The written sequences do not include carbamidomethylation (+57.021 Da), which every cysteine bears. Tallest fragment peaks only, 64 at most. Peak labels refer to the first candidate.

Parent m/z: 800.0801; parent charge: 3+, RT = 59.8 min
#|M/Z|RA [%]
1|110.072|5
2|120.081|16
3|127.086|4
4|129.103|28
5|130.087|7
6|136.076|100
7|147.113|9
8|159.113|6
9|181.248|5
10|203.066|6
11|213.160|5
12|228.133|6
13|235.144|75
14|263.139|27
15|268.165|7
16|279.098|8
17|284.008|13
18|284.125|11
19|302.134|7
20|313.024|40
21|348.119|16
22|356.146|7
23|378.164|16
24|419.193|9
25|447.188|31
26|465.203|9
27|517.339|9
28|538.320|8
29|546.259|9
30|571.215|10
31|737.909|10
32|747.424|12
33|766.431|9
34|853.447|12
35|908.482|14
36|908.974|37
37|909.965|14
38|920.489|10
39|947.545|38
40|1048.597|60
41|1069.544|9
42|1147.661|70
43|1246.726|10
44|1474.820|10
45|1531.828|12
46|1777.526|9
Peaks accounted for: 129.10 = y1-H2O; 130.09 = y1-NH3; 136.08 = imm Y; 147.11 = y1; 203.07 = int. DS; 228.13 = int. VQ; 235.14 = a2; 263.14 = b2; 279.10 = int. YD; 284.13 = int. DSV-H2O; 302.13 = int. DSV; 378.16 = b3; 447.19 = b4-H2O; 465.20 = b4; 517.34 = y4; 546.26 = b5-H2O; 737.91 = y13²⁺; 747.42 = y6; 766.43 = y14²⁺; 853.45 = y16²⁺; 908.48 = y17-H2O²⁺; 908.97 = y17-NH3²⁺; 947.55 = y8; 1048.60 = y9; 1147.66 = y10; 1246.73 = y11; 1474.82 = y13; 1531.83 = y14
Best candidate: VYDSVQSSGPMVVTSLTEELKK via the M+1 peak
ID confidence: 90%
PTMs: none
Formula: C104H173N25O37S
Calculated mass: 2396.2145 Da
Intensity explained: 77%
Protein match: Suppressor of cytokine signaling 6 (SOCS6, O14544)
Protein positions: 357-378
Order not fixed by the main ion series: V1-Y2, V5-Q6, P10-M11, S15-L16, T17-E18, E19-K21

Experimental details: Sample organism: Homo sapiens. The enzyme used for digestion was trypsin. Fragmentation by HCD.